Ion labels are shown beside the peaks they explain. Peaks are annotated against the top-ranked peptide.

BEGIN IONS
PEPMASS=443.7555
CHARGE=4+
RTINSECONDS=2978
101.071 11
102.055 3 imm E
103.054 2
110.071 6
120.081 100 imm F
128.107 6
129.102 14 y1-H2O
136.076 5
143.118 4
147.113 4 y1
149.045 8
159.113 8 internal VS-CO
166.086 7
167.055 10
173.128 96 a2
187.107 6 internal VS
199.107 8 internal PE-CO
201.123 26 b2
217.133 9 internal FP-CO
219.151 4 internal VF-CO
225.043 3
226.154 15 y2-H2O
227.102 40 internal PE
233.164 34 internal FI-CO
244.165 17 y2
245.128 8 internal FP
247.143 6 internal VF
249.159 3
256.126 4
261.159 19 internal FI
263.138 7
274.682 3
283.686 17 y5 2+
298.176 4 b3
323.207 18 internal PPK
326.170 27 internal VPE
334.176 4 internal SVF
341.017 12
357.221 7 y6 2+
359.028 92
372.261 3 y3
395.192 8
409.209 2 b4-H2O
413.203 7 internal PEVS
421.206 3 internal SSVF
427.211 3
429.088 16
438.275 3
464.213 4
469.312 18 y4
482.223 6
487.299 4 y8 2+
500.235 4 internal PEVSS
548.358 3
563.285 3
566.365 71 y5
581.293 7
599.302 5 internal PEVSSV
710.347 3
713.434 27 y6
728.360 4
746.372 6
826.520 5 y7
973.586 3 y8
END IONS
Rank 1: TVPEVSSVFIFPPKPK
Assignment confidence: high, 99%
Not ruled out: -
Calculated monoisotopic mass: 1770.9920 Da
Precursor mass error: +0.5 ppm
Precursor neutral mass: 1770.993 Da
Cleavage: one end was not made by the enzyme

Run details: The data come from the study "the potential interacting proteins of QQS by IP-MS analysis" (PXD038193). The sample derives from Arabidopsis thaliana. Sample details: material: anthers; time: flower stage 12-15; genotype: wild type; extract: anti-FLAG immunoprecipitation. Proteolytic enzyme: trypsin. Spectra were recorded on LTQ using HCD fragmentation.